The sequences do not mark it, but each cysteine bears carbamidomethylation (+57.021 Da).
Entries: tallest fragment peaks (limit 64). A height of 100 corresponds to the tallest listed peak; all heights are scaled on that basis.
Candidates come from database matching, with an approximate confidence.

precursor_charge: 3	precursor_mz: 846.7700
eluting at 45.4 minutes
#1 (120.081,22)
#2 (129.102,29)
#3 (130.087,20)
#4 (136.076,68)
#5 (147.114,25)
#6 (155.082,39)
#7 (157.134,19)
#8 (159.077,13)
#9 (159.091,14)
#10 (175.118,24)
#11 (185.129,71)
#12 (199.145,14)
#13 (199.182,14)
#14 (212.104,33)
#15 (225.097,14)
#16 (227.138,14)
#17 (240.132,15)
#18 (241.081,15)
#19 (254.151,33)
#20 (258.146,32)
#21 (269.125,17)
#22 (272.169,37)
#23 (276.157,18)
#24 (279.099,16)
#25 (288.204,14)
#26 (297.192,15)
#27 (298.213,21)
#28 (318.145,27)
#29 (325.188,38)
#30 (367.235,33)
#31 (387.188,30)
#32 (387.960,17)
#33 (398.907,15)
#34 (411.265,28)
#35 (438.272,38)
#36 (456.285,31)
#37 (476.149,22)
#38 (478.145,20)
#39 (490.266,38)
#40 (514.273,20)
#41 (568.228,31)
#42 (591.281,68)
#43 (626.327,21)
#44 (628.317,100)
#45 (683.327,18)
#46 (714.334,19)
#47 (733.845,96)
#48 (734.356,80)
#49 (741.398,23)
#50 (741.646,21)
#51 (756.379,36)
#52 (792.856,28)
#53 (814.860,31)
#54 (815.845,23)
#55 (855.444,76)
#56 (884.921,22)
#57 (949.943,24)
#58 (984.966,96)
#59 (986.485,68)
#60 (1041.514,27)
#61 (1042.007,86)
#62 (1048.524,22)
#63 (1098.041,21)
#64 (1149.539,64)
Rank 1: EAEFLQKLLPGYYMNLNQNPR, probability 0.90
PTMs: none | Molecular formula: C115H176N30O33S | Theoretical neutral mass: 2537.2737 Da | Mass error: +5.7 ppm | Measured neutral mass: 2537.288 Da
Matched peaks: 175.118 is y1 +R, 272.169 is y2 +P, 514.273 is y4 +QN, 628.317 is y5 +N, 741.398 is y6 +L, 855.444 is y7 +N, 986.485 is y8 +M, 1149.539 is y9 +Y, 733.845 is y12(2+) +PGY, 318.145 is internal PGY, 120.081 is imm(F), 136.076 is imm(Y)

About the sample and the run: Taxon: Homo sapiens. The peptides come from proteins digested with trypsin. The method of fragmentation was HCD.